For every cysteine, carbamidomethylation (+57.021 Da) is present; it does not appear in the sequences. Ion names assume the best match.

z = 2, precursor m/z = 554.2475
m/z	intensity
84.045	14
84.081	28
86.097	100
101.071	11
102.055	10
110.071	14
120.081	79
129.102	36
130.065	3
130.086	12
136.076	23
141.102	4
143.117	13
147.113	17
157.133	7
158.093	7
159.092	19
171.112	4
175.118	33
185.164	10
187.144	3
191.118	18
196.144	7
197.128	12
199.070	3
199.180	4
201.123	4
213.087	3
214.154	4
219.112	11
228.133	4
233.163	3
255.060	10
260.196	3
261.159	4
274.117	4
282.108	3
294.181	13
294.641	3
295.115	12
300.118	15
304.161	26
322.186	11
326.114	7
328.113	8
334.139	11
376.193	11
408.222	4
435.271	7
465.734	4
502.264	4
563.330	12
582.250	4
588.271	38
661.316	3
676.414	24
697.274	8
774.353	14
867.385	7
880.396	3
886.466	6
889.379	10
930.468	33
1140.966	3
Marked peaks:
175.118	y_1
376.193	y_3
588.271	y_5
294.641	y_5(2+)
774.353	y_6
889.379	y_7
219.112	b_2
334.139	b_3
158.093	y_1-NH3
191.118	a_2
120.081	immonium F
159.092	immonium W
Proposed peptide: FADWPDNSR
Confidence: 99%
Other contenders: n/a
PTMs: none; Calculated mass: 1106.4781 Da; Precursor mass error: +2.1 ppm; Intensity explained: 30%; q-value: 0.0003; From protein: SVIL (MEDL_26651, A0A8S3S181); Precursor neutral mass: 1106.480 Da

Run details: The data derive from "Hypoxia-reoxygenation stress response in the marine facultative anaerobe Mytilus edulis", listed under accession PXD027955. The sample was prepared from Mytilus edulis. The sample: material: digestive gland mitochondria; extract: phosphoprotein enrichment; treatment: normoxic control. Proteins were subjected to digestion with trypsin. Acquisition was done on Q Exactive.